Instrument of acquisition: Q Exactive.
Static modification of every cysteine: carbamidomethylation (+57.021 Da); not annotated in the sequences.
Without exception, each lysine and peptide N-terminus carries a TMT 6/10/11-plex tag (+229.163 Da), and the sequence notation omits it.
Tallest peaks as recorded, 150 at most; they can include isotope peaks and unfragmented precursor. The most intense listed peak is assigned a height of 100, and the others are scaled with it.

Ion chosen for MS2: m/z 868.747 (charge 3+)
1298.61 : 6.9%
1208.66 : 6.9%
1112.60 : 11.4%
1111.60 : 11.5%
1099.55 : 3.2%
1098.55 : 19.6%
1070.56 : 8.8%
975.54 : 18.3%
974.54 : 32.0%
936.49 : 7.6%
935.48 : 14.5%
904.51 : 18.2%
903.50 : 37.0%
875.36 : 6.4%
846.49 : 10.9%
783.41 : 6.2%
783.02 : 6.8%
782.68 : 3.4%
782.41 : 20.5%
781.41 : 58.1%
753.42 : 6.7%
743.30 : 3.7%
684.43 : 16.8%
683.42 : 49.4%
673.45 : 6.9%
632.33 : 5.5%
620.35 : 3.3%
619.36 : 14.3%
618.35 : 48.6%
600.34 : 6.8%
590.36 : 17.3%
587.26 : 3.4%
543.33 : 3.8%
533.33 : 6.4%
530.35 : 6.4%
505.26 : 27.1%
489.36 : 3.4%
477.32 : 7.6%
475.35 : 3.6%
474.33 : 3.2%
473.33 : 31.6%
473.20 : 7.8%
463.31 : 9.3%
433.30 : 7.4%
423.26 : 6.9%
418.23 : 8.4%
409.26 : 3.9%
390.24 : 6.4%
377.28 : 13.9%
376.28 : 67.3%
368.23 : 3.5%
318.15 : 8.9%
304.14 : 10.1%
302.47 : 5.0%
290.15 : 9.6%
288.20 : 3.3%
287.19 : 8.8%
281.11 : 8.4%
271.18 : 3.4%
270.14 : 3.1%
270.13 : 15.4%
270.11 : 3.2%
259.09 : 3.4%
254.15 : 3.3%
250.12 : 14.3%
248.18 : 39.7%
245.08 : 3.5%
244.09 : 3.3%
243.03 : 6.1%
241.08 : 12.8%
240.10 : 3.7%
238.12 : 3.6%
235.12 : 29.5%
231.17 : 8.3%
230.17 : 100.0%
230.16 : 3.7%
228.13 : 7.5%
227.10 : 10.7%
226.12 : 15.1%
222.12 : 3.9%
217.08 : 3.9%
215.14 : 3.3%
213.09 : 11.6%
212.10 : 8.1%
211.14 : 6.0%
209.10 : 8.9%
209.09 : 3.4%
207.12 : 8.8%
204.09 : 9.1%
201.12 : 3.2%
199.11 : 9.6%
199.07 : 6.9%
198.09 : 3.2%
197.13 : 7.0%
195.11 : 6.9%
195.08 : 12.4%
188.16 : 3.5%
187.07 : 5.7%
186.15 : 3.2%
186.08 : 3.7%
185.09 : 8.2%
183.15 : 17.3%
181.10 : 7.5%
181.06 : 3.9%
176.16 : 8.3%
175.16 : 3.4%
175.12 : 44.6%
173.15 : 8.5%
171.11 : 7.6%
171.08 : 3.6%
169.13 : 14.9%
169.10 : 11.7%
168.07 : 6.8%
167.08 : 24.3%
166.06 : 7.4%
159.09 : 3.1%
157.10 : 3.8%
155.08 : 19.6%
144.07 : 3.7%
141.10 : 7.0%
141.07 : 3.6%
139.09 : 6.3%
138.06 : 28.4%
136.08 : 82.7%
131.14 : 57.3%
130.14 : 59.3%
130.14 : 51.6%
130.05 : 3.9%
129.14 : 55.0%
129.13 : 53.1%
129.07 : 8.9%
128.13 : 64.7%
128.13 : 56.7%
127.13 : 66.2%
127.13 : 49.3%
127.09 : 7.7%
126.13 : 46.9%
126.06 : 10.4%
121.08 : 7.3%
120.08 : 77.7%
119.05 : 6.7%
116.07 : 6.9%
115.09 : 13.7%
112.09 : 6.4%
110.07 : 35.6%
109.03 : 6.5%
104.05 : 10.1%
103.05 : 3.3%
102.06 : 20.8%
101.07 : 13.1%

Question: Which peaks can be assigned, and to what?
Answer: y1 = 175.12, y2 = 288.20, y7 = 683.42, y8 = 846.49, y9 = 903.50, y10 = 974.54, y11 = 1111.60, y12 = 1208.66, b1 = 287.19, b2 = 418.23, b3 = 505.26, b4 = 618.35, b5 = 781.41, b7 = 935.48, b8 = 1098.55, y2-NH3 = 271.18, b4-H2O = 600.34, b10-H3PO4 = 1298.61, a2 = 390.24, a4 = 590.36, a5 = 753.42, a8 = 1070.56, int PAG = 226.12, int GGL = 228.13, int YPG = 318.15, imm. M = 104.05, imm. H = 110.07, imm. R-NH3 = 112.09, imm. Y = 136.08, whole tag = 230.17, reporter ion = 126.13, reporter ion = 127.13, reporter ion = 127.13, reporter ion = 128.13, reporter ion = 128.13, reporter ion = 129.13, reporter ion = 129.14, reporter ion = 130.14, reporter ion = 130.14, reporter ion = 131.14, whole tag isotope = 231.17, b4 isotope = 619.36, y7 isotope = 684.43, b5 isotope = 782.41, b5 2nd isotope = 783.41, y9 isotope = 904.51, b7 isotope = 936.49, y10 isotope = 975.54, b8 isotope = 1099.55, y11 isotope = 1112.60

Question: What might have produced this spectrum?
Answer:
1. GMSIYPGYMS[Phospho]PHAGYPAGGLLR | very high

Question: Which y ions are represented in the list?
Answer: y1, y2, y7, y8, y9, y10, y11 and y12.